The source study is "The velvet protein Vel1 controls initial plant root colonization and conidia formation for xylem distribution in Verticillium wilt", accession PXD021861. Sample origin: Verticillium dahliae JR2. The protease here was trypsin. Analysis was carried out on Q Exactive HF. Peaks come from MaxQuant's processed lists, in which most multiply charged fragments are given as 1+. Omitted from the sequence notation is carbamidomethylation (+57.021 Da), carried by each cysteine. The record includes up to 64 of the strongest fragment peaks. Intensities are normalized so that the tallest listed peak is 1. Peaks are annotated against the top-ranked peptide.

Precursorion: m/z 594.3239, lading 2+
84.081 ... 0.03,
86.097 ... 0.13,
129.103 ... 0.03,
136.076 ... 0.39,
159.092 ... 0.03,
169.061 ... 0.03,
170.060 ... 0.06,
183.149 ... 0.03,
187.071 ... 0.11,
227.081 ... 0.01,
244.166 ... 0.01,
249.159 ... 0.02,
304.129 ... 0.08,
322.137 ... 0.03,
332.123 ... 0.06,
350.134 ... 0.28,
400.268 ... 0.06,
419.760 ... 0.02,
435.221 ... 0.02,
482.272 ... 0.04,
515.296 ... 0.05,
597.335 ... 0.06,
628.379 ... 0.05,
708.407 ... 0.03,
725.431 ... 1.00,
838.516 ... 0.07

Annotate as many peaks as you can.
725.43 → y6
136.08 → Imm-Y
350.13 → b3
86.10 → Imm-L/I
187.07 → b2
838.52 → y7
332.12 → b3-H2O
400.27 → y3
628.38 → y5
515.30 → y4
482.27 → internal PIDR
169.06 → b2-H2O
322.14 → a3
129.10 → y1-H2O
708.41 → y6-NH3
84.08 → Imm-K-NH3
419.76 → y7^2
244.17 → y2

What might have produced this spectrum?
EGYLPIDRPK - high

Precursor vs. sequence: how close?
Calculated m/z: 594.3246; error: -1.2 ppm.

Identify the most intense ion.
The ion y6 accounts for m/z 725.431: the last 6 residues (PIDRPK), charge 1+.

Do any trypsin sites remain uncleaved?
Zero.